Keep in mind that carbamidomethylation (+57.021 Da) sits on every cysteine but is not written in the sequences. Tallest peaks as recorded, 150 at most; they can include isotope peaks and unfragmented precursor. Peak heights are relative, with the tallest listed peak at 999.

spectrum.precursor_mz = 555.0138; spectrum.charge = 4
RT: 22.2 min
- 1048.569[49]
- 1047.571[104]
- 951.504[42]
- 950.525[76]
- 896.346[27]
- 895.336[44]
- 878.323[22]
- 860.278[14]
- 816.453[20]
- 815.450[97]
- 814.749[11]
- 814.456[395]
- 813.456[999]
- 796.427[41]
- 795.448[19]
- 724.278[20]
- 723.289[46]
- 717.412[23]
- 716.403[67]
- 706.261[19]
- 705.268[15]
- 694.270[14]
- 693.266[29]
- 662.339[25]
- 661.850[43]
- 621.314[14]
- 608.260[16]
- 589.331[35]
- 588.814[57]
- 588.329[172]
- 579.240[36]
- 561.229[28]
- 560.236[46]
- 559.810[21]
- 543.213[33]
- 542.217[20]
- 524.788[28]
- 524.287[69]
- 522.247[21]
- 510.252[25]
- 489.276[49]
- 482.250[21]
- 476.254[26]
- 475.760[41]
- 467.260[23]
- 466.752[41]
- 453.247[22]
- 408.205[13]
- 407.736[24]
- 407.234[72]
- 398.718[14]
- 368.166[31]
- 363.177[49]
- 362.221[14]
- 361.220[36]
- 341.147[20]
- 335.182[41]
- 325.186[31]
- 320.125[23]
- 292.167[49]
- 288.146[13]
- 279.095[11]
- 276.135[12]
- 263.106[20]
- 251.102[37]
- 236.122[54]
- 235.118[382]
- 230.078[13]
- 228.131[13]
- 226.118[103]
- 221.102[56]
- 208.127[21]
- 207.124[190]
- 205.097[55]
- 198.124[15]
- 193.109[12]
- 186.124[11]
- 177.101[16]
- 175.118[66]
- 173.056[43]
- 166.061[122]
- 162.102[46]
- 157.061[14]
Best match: GDYKDNSDFGAPHPQVQSVR
Confidence in the match: 99%
Modified residues: none | Monoisotopic mass: 2216.0247 Da | Mass error: +0.6 ppm | Matched intensity: 77%
Peak identities: 173.056 b2, 175.118 y1, 177.101 int(FG-28), 198.124 int(PQ-28), 205.097 int(FG), 207.124 int(PH-28), 208.127 int(PH-28) iso1, 226.118 int(PQ), 230.078 int(DN), 235.118 int(PH), 236.122 int(PH) iso1, 251.102 int(DY-28), 276.135 int(FGA), 279.095 int(DY), 292.167 int(YK), 320.125 int(DFG), 325.186 int(PQV), 361.220 y3, 362.221 y3 iso1, 363.177 int(HPQ), 398.718 y7-17^2, 407.234 y7^2, 407.736 y7^2 iso1, 453.247 int(PQVQ), 466.752 y8-18^2, 475.760 y8^2, 489.276 y4, 524.287 y9^2, 524.788 y9^2 iso1, 559.810 y10^2, 561.229 b5-18, 579.240 b5, 588.329 y11^2, 661.850 y12^2, 716.403 y6, 717.412 y6 iso1, 795.448 y7-18, 796.427 y7-17, 813.456 y7, 814.456 y7 iso1, 878.323 b8-17, 895.336 b8, 896.346 b8 iso1, 950.525 y8, 1047.571 y9, 1048.569 y9 iso1

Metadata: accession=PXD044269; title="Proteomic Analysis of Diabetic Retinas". In terms of species, the sample is from Mus musculus. Proteins were subjected to digestion with trypsin. Instrument for these spectra: LTQ Orbitrap Velos.